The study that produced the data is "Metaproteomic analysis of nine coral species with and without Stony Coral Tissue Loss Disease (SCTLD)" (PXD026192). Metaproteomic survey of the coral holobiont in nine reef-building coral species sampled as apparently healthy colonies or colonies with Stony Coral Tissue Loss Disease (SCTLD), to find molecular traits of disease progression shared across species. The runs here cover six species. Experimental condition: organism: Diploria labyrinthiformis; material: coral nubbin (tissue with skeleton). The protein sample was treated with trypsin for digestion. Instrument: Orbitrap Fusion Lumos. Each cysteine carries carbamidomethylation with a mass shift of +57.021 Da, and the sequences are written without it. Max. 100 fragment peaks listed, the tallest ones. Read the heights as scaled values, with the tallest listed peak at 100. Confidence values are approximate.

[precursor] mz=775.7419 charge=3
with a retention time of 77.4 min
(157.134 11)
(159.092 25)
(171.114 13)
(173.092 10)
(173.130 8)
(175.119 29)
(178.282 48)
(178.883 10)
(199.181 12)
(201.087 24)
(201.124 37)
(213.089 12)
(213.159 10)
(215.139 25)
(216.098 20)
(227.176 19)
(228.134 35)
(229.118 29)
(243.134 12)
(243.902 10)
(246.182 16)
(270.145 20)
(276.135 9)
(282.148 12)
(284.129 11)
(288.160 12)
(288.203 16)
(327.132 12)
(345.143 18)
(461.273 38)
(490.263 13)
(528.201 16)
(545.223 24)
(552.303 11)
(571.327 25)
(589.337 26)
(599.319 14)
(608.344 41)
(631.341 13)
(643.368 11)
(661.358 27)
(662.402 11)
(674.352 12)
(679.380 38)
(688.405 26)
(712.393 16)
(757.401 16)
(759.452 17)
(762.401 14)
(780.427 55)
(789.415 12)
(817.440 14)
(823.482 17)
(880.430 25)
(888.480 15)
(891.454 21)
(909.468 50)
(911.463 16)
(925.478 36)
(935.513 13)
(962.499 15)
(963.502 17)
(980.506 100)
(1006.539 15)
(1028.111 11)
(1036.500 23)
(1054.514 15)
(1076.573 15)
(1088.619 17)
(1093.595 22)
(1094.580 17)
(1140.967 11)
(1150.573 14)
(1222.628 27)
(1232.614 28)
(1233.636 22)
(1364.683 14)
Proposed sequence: VGAFTLVAESQEIAETAFSQVK, 99%
Chemical formula: C104H165N25O35 | Share of listed intensity explained: 53% | Residues the ladder does not order: V1-A3, F4-T5, S10-Q11, S19-Q20, V21-K22
Peaks accounted for: 246.182 -> y2; 461.273 -> y4; 608.344 -> y5; 679.380 -> y6; 780.427 -> y7; 909.468 -> y8; 980.506 -> y9; 1093.595 -> y10; 1222.628 -> y11; 925.478 -> y17++; 228.134 -> b3; 589.337 -> b6; 688.405 -> b7; 759.452 -> b8; 888.480 -> b9; 1232.614 -> b12; 661.358 -> y6-H2O; 891.454 -> y8-H2O; 962.499 -> y9-H2O; 1076.573 -> y10-NH3; 571.327 -> b6-H2O; 171.114 -> VA internal; 173.092 -> TA internal; 201.087 -> AE internal; 213.159 -> LV internal; 215.139 -> TL internal; 216.098 -> SQ internal; 243.134 -> EI internal; 276.135 -> GAF internal; 327.132 -> ESQ-H2O internal; 345.143 -> ESQ internal; 963.502 -> y9-H2O isotope